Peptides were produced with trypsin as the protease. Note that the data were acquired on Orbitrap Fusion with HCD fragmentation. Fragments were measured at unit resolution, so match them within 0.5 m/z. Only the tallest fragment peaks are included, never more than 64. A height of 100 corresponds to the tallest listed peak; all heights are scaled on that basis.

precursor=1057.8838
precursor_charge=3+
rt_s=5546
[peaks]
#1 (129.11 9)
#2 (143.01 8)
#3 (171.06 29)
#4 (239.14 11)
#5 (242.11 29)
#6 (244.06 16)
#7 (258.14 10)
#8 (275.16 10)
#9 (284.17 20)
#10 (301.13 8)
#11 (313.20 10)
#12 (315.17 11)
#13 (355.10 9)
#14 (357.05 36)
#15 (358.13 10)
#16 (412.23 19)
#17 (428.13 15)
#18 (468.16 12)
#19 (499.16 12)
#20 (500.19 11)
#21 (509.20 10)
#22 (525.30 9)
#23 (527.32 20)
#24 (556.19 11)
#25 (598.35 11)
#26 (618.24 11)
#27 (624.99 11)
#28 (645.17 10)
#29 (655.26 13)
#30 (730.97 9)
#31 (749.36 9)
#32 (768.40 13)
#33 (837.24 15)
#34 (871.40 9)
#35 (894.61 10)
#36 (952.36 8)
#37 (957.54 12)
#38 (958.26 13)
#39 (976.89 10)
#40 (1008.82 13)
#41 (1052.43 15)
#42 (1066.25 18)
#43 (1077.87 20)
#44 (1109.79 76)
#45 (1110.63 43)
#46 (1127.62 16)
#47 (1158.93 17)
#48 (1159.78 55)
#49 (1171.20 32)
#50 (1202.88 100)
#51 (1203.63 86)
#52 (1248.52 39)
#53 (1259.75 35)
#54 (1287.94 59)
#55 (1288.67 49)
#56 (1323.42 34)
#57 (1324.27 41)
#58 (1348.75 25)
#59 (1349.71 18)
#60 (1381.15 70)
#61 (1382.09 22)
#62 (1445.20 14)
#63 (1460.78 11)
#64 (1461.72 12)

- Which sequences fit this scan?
  1. VALQDAGLSVSDIDDVILVGGQTRMPM[Oxidation]VQK [very likely, 85%]
2. VALQDAGLSVSDIDDVILVGGQTRM[Oxidation]PMVQK [long shot, 15%]
Positional isomers that this scan does not fully resolve.

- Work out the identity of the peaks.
  129.11 y1-H2O
171.06 b2
258.14 y2-NH3
275.16 y2
284.17 b3
412.23 b4
509.20 b5-H2O
527.32 b5
598.35 b6
618.24 y5
624.99 y11²⁺
655.26 b7
730.97 y13²⁺
749.36 y6
768.40 b8
837.24 y15²⁺
894.61 y16²⁺
952.36 y17²⁺
1008.82 y18²⁺
1066.25 y19²⁺
1109.79 y20²⁺
1158.93 y21²⁺
1202.88 y22²⁺
1248.52 y11
1287.94 y24²⁺
1323.42 y25²⁺
1381.15 y26²⁺
1445.20 y27²⁺
1460.78 y13
1461.72 y13+i

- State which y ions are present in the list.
  y2, y5, y6, y11, y13, y15, y16, y17, y18, y19, y20, y21, y22, y24, y25, y26 and y27.

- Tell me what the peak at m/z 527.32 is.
  m/z: 527.32 | Ion: b5 | Description: the first 5 residues (VALQD), charge 1+

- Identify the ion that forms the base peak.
  The identity of the m/z 1202.88 peak is y22²⁺: the last 22 residues (SVSDIDDVILVGGQTRMPMVQK), charge 2+.

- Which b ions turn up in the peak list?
  b2, b3, b4, b5, b6, b7 and b8.